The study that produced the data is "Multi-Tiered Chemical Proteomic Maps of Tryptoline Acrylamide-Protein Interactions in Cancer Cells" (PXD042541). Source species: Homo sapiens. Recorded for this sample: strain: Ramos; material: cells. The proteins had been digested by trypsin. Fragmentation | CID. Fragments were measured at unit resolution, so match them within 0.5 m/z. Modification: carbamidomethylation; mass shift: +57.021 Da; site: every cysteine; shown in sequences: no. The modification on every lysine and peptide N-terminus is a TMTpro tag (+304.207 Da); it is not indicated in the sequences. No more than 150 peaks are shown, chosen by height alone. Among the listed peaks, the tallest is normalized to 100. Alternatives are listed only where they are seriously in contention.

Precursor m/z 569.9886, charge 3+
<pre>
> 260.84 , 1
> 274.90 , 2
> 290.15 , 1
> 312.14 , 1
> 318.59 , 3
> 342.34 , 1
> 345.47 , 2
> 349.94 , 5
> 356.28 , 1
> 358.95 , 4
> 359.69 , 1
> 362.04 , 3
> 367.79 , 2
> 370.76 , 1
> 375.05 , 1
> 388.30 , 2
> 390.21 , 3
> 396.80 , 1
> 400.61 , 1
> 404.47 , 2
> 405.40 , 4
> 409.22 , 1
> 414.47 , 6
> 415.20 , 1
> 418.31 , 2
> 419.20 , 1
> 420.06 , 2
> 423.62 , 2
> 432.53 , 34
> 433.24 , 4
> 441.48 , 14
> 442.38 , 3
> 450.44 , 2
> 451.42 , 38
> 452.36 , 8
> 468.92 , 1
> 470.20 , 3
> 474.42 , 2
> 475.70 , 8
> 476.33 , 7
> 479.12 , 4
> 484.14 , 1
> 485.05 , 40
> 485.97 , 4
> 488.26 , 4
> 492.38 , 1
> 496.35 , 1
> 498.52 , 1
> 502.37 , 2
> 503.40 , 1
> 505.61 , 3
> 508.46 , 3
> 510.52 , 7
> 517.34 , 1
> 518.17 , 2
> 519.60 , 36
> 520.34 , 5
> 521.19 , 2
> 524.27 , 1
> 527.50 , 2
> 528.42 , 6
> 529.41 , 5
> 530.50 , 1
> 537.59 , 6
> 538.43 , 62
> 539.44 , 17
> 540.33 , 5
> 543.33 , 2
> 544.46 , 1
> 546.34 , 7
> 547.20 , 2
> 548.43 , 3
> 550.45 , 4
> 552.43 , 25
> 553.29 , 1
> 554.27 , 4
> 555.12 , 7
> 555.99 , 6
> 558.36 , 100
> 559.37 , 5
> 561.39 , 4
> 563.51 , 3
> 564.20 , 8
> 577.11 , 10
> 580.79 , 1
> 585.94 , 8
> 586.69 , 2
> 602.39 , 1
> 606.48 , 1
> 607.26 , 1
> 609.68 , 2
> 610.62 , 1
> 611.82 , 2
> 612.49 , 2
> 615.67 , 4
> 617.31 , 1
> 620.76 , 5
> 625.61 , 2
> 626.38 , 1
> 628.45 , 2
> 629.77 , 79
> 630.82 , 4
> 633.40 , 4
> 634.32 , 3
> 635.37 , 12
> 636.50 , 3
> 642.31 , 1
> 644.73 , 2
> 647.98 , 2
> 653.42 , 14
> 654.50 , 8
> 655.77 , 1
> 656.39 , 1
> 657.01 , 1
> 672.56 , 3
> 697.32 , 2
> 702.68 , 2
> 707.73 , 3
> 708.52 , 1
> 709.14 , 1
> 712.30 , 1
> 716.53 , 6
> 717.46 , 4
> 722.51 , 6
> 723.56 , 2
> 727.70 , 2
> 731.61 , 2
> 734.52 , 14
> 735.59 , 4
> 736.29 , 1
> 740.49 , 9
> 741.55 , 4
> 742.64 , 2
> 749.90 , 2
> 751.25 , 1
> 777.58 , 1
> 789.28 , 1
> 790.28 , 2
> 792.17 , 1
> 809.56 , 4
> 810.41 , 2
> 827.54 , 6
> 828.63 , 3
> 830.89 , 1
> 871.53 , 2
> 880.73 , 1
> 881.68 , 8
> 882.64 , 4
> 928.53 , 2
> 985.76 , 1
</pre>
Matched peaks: 451.42 [y(1)], 538.43 [y(2)], 653.42 [y(3)], 740.49 [y(4)], 827.54 [y(5)], 546.34 [b(3)], 633.40 [b(4)], 734.52 [b(5)], 881.68 [b(6)], 441.48 [b(6) 2+], 485.05 [b(7) 2+], 629.77 [b(10) 2+], 635.37 [y(3)-H2O], 722.51 [y(4)-H2O], 432.53 [b(6)-H2O 2+], 475.70 [b(7)-H2O 2+], 519.60 [b(8)-H2O 2+], 577.11 [b(9)-H2O 2+], 564.20 [precursor-H2O 3+], 452.36 [y(1) isotope], 539.44 [y(2) isotope], 547.20 [b(3) isotope], 654.50 [y(3) isotope], 723.56 [y(4)-H2O isotope], 735.59 [b(5) isotope], 741.55 [y(4) isotope], 828.63 [y(5) isotope], 882.64 [b(6) isotope]
Rank 1: VAASTFSSDSK (confident, 99%)
PTMs: only the fixed ones; Chemical formula: C62[13C]14H124N14[15N]4O25; Precursor error: +6.1 ppm; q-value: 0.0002; Source protein: U3 small nucleolar RNA-associated protein 18 homolog (UTP18, Q9Y5J1); Position in protein: 385-395; Species: Homo sapiens; Neutral mass: 1706.944 Da